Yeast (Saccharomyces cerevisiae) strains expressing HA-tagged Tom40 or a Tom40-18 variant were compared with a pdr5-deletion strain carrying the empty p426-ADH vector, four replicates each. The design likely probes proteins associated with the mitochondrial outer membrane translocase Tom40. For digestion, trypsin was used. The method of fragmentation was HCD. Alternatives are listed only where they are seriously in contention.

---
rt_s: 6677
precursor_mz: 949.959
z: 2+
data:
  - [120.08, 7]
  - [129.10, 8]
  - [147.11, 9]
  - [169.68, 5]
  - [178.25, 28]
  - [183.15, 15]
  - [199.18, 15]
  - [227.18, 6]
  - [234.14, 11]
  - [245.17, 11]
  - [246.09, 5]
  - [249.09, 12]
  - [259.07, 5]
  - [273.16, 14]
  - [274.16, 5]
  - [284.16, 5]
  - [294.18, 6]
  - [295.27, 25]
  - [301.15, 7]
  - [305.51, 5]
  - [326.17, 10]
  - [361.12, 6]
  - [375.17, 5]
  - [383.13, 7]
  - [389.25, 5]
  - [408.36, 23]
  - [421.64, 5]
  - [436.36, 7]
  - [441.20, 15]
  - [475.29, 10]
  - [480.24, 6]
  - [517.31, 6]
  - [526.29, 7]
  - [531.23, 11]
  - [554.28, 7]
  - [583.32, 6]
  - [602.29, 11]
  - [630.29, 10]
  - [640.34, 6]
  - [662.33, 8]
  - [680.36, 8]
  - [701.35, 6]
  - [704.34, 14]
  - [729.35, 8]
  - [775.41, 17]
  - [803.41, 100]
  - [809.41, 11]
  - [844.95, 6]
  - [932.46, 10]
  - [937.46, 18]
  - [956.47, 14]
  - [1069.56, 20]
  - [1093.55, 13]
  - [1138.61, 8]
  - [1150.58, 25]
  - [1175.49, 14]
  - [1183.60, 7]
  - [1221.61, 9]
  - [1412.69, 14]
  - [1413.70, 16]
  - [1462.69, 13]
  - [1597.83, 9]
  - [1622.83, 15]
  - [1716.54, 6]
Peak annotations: 147.11 = y1, 294.18 = y2, 480.24 = y4, 680.36 = y6, 809.41 = y7, 956.47 = y8, 1069.56 = y9, 1412.69 = y12, 1622.83 = y14, 129.10 = y1-H2O, 583.32 = y10-NH3²⁺, 640.34 = y11-H2O²⁺, 803.41 = y14-NH3²⁺, 259.07 = b2-H2O, 249.09 = a2, 326.17 = internal-PID, 441.20 = internal-PIDD, 554.28 = internal-PIDDI, 120.08 = imm(F), 1413.70 = y12 M+1
Suggested sequence: M[+15.9949]EPIDDILFEVTDAFK, tentative; M[+15.9949]EPIDDLLFEVTDAFK, tentative
These differ only by I and L, which have the same mass.